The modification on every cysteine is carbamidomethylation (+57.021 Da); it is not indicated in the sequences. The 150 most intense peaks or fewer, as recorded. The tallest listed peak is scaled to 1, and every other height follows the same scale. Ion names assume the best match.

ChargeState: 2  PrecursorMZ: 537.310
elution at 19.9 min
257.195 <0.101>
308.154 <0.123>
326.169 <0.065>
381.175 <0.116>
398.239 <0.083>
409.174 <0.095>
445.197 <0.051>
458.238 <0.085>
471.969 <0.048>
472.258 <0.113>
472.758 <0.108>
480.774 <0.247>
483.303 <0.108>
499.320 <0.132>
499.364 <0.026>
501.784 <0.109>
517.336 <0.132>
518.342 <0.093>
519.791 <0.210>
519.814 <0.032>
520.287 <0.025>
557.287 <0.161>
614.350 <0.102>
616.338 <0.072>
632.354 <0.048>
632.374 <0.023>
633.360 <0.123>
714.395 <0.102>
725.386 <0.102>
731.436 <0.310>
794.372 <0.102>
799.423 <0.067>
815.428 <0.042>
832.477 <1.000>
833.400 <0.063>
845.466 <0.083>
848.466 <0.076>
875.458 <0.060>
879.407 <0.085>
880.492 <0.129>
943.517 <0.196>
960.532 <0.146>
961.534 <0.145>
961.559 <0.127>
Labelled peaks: 257.195 (y2-18), 326.169 (b3-17), 472.258 (y8-17^2+), 472.758 (y8-17^2+ isotope), 480.774 (y8^2+), 499.320 (y4-18), 517.336 (y4), 518.342 (y4 isotope), 557.287 (b5), 614.350 (y5-18), 632.354 (y5), 714.395 (y6-17), 731.436 (y6), 799.423 (b7), 832.477 (y7), 943.517 (y8-17), 960.532 (y8), 961.534 (y8 isotope)
Leading candidate: IQTVDLEKK - good
Modifications: none
Chemical formula: C47H84N12O16
Matched intensity: 60%
Protein's organism: Flavobacterium johnsoniae
Precursor neutral mass: 1072.605 Da

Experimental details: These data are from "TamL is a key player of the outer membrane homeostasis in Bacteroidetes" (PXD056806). organism=Flavobacterium johnsoniae. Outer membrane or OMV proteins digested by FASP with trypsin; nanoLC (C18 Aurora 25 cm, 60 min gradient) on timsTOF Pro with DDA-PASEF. The proteins underwent trypsin digestion. Data were collected on timsTOF Pro.